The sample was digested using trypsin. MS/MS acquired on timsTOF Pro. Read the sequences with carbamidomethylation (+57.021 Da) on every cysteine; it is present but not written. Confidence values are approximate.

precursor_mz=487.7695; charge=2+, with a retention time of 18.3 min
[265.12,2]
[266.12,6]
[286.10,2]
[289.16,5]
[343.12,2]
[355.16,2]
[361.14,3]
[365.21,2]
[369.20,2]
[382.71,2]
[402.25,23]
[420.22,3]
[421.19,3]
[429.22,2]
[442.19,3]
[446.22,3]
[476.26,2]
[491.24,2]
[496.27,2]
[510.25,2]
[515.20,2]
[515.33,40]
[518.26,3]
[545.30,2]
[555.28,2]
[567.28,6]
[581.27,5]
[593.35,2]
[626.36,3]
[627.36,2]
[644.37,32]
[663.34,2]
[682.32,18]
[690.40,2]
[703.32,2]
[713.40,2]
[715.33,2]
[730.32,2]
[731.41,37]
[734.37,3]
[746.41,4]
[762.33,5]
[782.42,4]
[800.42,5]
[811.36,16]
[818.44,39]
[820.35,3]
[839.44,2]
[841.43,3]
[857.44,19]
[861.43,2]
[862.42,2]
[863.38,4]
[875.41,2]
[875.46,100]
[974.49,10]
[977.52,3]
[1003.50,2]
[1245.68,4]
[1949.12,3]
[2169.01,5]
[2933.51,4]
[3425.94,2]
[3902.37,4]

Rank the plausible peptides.
VGSSEIINR [0.99]

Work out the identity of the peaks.
289.16 [y2], 402.25 [y3], 515.33 [y4], 644.37 [y5], 731.41 [y6], 818.44 [y7], 875.46 [y8], 626.36 [y5-H2O], 713.40 [y6-H2O], 857.44 [y8-H2O], 442.19 [b5-H2O], 555.28 [b6-H2O], 361.14 [GSSE internal]

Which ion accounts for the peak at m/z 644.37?
The signal at m/z 644.37 corresponds to y5, namely the last 5 residues (EIINR), charge 1+.

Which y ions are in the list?
y2, y3, y4, y5, y6, y7 and y8.